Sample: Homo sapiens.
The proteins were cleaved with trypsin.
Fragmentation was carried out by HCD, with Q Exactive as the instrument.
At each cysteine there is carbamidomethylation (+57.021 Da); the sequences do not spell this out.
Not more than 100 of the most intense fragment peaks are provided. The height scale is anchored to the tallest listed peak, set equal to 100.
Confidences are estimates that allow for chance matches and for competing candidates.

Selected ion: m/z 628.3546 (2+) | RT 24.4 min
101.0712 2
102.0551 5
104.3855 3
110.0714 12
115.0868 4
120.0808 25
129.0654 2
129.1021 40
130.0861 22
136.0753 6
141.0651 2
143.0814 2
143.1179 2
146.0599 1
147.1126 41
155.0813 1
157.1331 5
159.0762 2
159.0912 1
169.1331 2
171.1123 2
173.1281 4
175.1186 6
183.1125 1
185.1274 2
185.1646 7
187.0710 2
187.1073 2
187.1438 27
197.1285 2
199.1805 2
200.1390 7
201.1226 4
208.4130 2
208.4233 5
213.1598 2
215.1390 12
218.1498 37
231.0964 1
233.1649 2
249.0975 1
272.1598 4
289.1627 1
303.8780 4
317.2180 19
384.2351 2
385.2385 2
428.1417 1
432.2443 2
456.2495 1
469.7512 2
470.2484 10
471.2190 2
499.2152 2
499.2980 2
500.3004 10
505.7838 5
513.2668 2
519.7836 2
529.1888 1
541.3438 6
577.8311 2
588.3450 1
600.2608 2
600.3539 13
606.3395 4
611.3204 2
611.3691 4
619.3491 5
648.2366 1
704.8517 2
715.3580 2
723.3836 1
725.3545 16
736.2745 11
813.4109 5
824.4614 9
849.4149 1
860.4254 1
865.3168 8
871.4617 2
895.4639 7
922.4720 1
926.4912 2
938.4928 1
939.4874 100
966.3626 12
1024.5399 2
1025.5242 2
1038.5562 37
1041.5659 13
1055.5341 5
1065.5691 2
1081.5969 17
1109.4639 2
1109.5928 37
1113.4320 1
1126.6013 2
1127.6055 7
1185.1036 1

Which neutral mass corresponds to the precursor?
Subtract 1.00728 from the m/z and multiply the result by 2: 1254.695 Da.

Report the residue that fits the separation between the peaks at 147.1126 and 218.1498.
Here the gap is 71.0372, a match for alanine (A) with its residue mass of 71.0371.

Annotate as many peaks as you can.
147.1126 (y1), 218.1498 (y2), 317.2180 (y3), 432.2443 (y4), 715.3580 (y7), 871.4617 (y8), 1041.5659 (y10), 577.8311 (y11++), 215.1390 (b2), 272.1598 (b3), 541.3438 (b5), 824.4614 (b8), 939.4874 (b9), 470.2484 (b9++), 1038.5562 (b10), 519.7836 (b10++), 1109.5928 (b11), 129.1021 (y1-H2O), 130.0861 (y1-NH3), 200.1390 (y2-H2O), 201.1226 (y2-NH3), 1024.5399 (y10-NH3), 197.1285 (b2-H2O), 187.1438 (a2), 1081.5969 (a11), 619.3491 (parent-H2O++), 143.1179 (int LG-CO), 155.0813 (int GP), 171.1123 (int LG), 384.2351 (int GIRG), 102.0551 (E immonium)

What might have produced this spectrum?
TLGIRGPEDVAK (prob. 99%)

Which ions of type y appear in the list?
y1, y2, y3, y4, y7, y8, y10 and y11.

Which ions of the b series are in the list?
b2, b3, b5, b8, b9, b10 and b11.

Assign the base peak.
The peak at m/z 939.4874 is b9: the first 9 residues (TLGIRGPED), charge 1+.

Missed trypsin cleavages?
Missed after R5; count 1.